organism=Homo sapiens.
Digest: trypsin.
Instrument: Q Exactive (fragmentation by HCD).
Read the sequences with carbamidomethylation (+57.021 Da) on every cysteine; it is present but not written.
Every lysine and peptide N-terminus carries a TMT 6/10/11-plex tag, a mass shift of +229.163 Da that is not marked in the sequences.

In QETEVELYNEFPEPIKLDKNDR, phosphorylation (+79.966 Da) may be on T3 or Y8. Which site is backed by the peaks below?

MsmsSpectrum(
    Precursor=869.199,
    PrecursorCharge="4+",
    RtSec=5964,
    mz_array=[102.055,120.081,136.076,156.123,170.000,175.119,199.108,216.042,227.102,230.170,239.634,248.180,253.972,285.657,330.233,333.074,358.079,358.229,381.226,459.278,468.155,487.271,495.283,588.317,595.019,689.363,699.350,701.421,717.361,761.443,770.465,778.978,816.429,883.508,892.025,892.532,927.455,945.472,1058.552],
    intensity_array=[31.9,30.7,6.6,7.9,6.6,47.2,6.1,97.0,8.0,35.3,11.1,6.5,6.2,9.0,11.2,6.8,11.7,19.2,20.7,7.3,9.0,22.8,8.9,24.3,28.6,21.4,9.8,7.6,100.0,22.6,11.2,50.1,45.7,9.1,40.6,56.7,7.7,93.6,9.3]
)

With the modification on Y8 there is a fit to b4 at 717.361, b5 at 816.429 and b6 at 945.472; with it on T3 there is not. Answer: Y8 (QETEVELY[+79.9663]NEFPEPIKLDKNDR).

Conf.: 0.99
Matched peaks:
| m/z | ion |
|---|---|
| 175.119 | y1 |
| 761.443 | y4 |
| 381.226 | y4 2+ |
| 495.283 | y6 2+ |
| 778.978 | y9 2+ |
| 892.025 | y11 2+ |
| 595.019 | y11 3+ |
| 358.229 | b1 |
| 487.271 | b2 |
| 588.317 | b3 |
| 717.361 | b4 |
| 816.429 | b5 |
| 945.472 | b6 |
| 1058.552 | b7 |
| 770.465 | y9-NH3 2+ |
| 883.508 | y11-NH3 2+ |
| 699.350 | b4-H2O |
| 927.455 | b6-H2O |
| 330.233 | a1 |
| 459.278 | a2 |
| 689.363 | a4 |
| 199.108 | int PE-CO |
| 227.102 | int PE |
| 358.079 | int Y[+79.9663]N |
| 102.055 | imm. E |
| 120.081 | imm. F |
| 136.076 | imm. Y |
| 216.042 | imm. Y(ph) |
| 230.170 | intact tag |
| 892.532 | y11 2+ isotope |